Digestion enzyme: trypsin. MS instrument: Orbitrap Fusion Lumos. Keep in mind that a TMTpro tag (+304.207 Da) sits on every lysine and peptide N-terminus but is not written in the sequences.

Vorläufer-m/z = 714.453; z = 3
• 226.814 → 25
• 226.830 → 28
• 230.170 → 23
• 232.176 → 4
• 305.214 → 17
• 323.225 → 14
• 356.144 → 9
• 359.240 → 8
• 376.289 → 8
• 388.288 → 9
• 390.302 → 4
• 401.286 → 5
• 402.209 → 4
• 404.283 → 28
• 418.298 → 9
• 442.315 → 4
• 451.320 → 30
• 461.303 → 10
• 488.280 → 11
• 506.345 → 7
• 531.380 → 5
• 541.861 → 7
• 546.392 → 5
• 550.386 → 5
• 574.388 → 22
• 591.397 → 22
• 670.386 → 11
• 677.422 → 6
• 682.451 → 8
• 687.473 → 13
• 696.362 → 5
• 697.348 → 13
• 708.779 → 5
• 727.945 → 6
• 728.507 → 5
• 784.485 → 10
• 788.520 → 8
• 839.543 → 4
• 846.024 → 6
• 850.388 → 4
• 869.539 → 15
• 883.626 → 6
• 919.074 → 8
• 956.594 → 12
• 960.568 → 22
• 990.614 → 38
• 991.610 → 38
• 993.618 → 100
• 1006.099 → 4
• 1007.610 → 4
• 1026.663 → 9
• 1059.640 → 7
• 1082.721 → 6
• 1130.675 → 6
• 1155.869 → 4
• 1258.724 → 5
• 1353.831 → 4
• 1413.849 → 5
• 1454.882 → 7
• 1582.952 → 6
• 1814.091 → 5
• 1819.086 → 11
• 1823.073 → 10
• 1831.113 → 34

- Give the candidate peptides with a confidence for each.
  VGLLTGDVAQKK (prob. 99%)

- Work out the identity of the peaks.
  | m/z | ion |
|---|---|
| 451.32 | y(1) |
| 404.28 | b(1) |
| 960.57 | b(7) |
| 591.40 | y(5)++ |
| 574.39 | b(3) |
| 305.21 | intact tag |
| 869.54 | y(11)++ |
| 687.47 | b(4) |
| 784.49 | y(9)++ |
| 461.30 | b(2) |
| 376.29 | a(1) |
| 788.52 | b(5) |
| 541.86 | y(4)++ |
| 1059.64 | b(8) |
| 506.35 | y(3)++ |
| 1454.88 | y(8) |
| 1082.72 | y(4) |
| 1130.68 | b(9) |
| 677.42 | y(7)++ |
| 727.95 | y(8)++ |
| 846.02 | b(11)++ |
| 883.63 | y(2) |
| 708.78 | precursor-NH3+++ |
| 546.39 | a(3) |
| 1258.72 | b(10) |
| 1353.83 | y(7) |
| 442.32 | y(2)++ |

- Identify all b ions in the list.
  b1, b2, b3, b4, b5, b7, b8, b9, b10 and b11.

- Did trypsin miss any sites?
  1 altogether: after K11.

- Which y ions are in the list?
  y1, y2, y3, y4, y5, y7, y8, y9 and y11.